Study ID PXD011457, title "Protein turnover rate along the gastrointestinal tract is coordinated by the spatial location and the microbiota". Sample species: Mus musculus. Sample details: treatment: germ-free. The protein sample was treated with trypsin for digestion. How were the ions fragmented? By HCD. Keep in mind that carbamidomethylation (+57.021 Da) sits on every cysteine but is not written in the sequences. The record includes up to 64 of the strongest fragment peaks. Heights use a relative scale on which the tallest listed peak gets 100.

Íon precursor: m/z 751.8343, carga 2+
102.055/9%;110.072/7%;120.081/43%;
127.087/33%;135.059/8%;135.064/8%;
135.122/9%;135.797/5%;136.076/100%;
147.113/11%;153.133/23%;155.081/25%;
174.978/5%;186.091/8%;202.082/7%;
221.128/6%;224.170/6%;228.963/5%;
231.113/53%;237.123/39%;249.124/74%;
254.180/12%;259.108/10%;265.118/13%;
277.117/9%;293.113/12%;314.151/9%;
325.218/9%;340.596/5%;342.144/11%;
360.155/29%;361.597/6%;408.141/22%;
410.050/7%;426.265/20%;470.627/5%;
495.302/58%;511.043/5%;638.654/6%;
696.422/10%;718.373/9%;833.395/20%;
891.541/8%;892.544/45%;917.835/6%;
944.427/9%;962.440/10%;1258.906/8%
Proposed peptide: EFTYEDYETTAK[Label:13C(6)], 0.99
Molecular formula: C61[13C]6H93N13O26
Monoisotopic mass: 1501.6556 Da
Bond coverage: 8 of 11
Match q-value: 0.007
Precursor neutral mass: 1501.654 Da
Peak assignments: 102.06 a_1 | 120.08 immonium F | 135.12 y_1-H2O | 136.08 immonium Y | 153.13 y_1 | 224.17 y_2 | 237.12 int. TY-CO | 249.12 a_2 | 259.11 b_2-H2O | 265.12 int. TY | 277.12 b_2 | 293.11 int. YE | 325.22 y_3 | 360.16 b_3-H2O | 408.14 int. YED | 426.27 y_4 | 718.37 y_6 | 833.40 y_7 | 944.43 y_8-H2O | 962.44 y_8